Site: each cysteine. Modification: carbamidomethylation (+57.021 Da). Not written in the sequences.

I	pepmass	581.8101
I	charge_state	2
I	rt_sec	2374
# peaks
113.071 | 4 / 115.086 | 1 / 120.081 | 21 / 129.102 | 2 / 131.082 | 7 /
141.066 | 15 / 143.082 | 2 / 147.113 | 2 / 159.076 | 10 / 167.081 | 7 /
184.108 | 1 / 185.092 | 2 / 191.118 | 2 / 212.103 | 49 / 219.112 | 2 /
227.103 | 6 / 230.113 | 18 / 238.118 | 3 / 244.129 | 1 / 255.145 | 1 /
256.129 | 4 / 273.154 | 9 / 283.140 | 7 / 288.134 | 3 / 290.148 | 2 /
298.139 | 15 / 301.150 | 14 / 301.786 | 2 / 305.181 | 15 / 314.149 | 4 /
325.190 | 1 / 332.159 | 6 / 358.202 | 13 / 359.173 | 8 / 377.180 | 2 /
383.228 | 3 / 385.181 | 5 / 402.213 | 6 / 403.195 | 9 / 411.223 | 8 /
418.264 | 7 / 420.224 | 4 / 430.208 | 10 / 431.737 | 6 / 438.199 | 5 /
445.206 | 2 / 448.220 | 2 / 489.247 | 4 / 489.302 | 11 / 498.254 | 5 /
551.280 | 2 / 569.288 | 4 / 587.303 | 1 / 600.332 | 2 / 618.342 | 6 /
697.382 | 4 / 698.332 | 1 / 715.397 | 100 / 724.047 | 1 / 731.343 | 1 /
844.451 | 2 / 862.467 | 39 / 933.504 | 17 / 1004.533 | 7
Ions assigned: 147.11 y1 +K, 305.18 y3 +SA, 418.26 y4 +L, 489.30 y5 +A, 618.34 y6 +E, 715.40 y7 +P, 358.20 y7++, 862.47 y8 +F, 431.74 y8++, 933.50 y9 +A, 1004.53 y10 +A, 159.08 b2 +GT, 230.11 b3 +A, 301.15 b4 +A, 448.22 b5 +F, 129.10 y1-H2O, 600.33 y6-H2O, 697.38 y7-H2O, 844.45 y8-H2O, 141.07 b2-H2O, 212.10 b3-H2O, 283.14 b4-H2O, 430.21 b5-H2O, 131.08 a2, 273.15 a4, 420.22 a5, 115.09 int. AA-CO, 143.08 int. AA, 191.12 int. AF-CO, 219.11 int. AF, 227.10 int. PE, 244.13 int. TAA, 290.15 int. AAF, 298.14 int. PEA, 411.22 int. PEAL, 445.21 int. AFPE, 498.25 int. PEALS, 569.29 int. PEALSA, 120.08 F immonium
Rank 1: GTAAFPEALSAK
Probability: 99%
PTMs: none | Chemical formula: C52H83N13O17 | Precursor error: +2.3 ppm | Observed mass: 1161.606 Da

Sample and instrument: The sample comes from Sordaria macrospora. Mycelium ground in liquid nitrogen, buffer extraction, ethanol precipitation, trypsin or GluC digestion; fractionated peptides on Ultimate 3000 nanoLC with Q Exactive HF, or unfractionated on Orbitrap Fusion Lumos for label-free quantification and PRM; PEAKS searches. The digesting enzyme was trypsin.